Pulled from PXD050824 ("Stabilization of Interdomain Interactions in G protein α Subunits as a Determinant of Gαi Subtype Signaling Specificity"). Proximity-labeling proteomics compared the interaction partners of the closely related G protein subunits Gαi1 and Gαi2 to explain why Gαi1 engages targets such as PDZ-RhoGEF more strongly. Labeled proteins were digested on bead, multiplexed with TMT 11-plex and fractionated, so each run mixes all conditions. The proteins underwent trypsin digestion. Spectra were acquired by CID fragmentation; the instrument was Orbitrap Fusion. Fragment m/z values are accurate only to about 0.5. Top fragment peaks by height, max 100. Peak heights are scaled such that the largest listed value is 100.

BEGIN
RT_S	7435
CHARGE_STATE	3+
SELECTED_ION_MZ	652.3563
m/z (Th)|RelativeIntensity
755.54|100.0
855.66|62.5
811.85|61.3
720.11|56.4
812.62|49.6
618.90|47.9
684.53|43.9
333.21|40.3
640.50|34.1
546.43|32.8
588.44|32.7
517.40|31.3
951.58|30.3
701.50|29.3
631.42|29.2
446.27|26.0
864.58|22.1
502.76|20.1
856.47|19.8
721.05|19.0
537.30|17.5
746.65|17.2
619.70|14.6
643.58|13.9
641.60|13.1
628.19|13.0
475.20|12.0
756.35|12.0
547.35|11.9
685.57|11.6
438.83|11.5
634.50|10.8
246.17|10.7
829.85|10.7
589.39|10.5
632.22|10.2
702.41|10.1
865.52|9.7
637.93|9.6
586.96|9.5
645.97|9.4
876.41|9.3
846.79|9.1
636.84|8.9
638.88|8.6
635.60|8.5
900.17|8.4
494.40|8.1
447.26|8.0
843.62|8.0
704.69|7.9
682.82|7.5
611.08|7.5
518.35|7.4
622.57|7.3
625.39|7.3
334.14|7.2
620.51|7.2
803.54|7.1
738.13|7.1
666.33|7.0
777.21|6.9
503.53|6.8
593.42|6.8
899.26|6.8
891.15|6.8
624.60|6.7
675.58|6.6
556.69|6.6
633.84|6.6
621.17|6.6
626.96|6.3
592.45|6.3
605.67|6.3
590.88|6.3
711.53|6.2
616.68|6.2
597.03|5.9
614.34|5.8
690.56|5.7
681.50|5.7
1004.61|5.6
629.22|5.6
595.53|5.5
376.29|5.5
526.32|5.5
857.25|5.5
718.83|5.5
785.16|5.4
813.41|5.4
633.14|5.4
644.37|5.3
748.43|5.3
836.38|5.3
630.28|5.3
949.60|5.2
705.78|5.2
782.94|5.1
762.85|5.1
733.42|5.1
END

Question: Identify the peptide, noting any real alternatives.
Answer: [TMT6plex]-VAFSNQQSYIAAISAR
Confidence: 99%
Other possibilities: none found

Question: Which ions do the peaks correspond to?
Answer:
* 246.17 = y2
* 333.21 = y3
* 446.27 = y4
* 447.26 = y4 iso1
* 517.40 = y5
* 518.35 = y5 iso1
* 537.30 = b8-H2O++
* 546.43 = b8++
* 588.44 = y6
* 589.39 = y6 iso1
* 618.90 = b9-H2O++
* 628.19 = b9++
* 634.50 = b4
* 684.53 = b10++
* 701.50 = y7
* 702.41 = y7 iso1
* 720.11 = b11++
* 746.65 = b12-H2O++
* 748.43 = b5
* 755.54 = b12++
* 811.85 = b13++
* 855.66 = b14++
* 864.58 = y8
* 865.52 = y8 iso1
* 876.41 = b6
* 951.58 = y9
* 1004.61 = b7

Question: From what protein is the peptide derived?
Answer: Cytoplasmic polyadenylation element-binding protein 2 (CPEB2, Q7Z5Q1), residues 487 to 502 (shared; other genes: 2).